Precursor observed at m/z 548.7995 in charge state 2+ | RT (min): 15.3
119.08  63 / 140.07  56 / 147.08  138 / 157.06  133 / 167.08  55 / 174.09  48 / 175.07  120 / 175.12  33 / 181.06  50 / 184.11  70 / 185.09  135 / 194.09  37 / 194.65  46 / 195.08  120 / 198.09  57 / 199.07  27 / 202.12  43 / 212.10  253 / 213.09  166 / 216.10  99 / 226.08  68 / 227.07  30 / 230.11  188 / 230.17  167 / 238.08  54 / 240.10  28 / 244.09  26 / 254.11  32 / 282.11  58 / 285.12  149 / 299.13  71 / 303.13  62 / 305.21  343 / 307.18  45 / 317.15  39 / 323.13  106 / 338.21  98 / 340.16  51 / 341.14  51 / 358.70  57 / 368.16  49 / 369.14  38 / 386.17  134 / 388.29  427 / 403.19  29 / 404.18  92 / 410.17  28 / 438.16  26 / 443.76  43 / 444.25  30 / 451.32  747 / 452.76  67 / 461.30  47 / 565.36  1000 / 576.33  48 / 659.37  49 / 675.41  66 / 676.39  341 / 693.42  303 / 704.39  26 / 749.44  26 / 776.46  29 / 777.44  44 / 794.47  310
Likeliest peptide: SSQTQNK(tmtpro)
Confidence in the match: 98%
Backbone bonds with an ion: 5 of 6 | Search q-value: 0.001
Fragment ions:
| m/z | ion |
|---|---|
| 147.08 | a2 |
| 157.06 | b2-H2O |
| 175.07 | b2 |
| 198.09 | internal SQ-H2O |
| 202.12 | internal QT-CO |
| 212.10 | internal QT-H2O |
| 216.10 | internal SQ |
| 230.11 | internal QT |
| 285.12 | b3-H2O |
| 299.13 | internal SQT-H2O |
| 303.13 | b3 |
| 305.21 | whole tag |
| 317.15 | internal SQT |
| 386.17 | b4-H2O |
| 404.18 | b4 |
| 451.32 | y1 |
| 452.76 | y5-H2O++ |
| 565.36 | y2 |
| 675.41 | y3-H2O |
| 676.39 | y3-NH3 |
| 693.42 | y3 |
| 776.46 | y4-H2O |
| 777.44 | y4-NH3 |
| 794.47 | y4 |

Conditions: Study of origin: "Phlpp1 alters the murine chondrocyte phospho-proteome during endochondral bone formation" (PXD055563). Origin (species): Mus musculus. The sample: material: chondrocytes; extract: total protein (unenriched); fraction: 11. The sample was digested using trypsin. The experiment used Orbitrap Fusion Lumos as its mass spectrometer.